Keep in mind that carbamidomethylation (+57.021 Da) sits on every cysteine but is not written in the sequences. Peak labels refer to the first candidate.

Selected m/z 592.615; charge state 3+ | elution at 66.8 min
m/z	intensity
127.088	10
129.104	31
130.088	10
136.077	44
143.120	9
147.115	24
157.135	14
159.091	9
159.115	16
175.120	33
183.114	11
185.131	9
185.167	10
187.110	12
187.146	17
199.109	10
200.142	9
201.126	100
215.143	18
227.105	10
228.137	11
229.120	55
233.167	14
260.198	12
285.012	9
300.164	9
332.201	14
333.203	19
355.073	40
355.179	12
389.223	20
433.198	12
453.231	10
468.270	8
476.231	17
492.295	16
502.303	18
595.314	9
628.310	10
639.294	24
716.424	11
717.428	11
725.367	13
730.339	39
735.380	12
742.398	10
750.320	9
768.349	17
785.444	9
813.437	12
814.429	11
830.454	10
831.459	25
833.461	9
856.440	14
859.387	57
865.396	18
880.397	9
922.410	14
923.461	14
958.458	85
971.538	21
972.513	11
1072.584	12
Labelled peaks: 175.12 = y1 | 476.23 = y3 | 639.29 = y4 | 768.35 = y5 | 865.40 = y6 | 433.20 = y6^2 | 922.41 = y7 | 355.18 = b3 | 468.27 = b4 | 725.37 = b6 | 750.32 = y5-H2O | 136.08 = immonium Y | 159.09 = immonium W
Peptide: APWIEQEGPEYWDR
How sure: 0.99
PTMs: none; Formula: C82H110N20O25; Calculated mass: 1774.7951 Da; Protein match: HLA class I histocompatibility antigen, B alpha chain (HLA-B, P01889); Species: Homo sapiens; Precursor neutral mass: 1774.823 Da; Order not fixed by the main ion series: A1-W3, E5-Q6, W12-D13

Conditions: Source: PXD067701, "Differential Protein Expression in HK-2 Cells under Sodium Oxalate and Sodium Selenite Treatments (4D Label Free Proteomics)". The sample was taken from Homo sapiens. The sample: strain: HK-2; material: cells; treatment: sodium oxalate. The protease here was trypsin. Fragmentation: HCD; instrument: Q Exactive.